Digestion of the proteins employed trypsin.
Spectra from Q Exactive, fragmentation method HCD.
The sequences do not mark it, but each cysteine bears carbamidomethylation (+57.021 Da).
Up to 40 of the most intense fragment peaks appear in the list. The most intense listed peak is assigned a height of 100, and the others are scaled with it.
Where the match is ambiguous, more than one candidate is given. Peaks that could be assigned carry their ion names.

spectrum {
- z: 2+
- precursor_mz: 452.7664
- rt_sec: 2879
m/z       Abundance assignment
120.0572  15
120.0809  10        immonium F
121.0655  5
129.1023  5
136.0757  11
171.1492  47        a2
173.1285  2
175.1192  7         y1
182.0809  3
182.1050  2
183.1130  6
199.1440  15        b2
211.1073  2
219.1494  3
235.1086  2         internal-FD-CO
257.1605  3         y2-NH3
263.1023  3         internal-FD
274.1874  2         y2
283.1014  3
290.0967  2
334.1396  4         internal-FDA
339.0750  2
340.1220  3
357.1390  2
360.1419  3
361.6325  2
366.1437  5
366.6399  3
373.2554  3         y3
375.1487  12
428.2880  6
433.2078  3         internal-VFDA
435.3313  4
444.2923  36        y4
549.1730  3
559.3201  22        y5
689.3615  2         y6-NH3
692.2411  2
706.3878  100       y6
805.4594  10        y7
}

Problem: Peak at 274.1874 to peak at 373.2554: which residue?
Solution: The interval measures 99.0680 and matches valine (V), residue mass 99.0684.

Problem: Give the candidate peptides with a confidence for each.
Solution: VVFDAVVR
Confidence: very high

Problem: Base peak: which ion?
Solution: At m/z 706.3878 the ion is y6, which denotes the last 6 residues (FDAVVR), charge 1+.

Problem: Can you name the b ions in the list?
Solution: b2.

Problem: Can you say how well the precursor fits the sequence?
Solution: The calculated m/z equals 452.7662; accordingly, the error equals +0.5 ppm.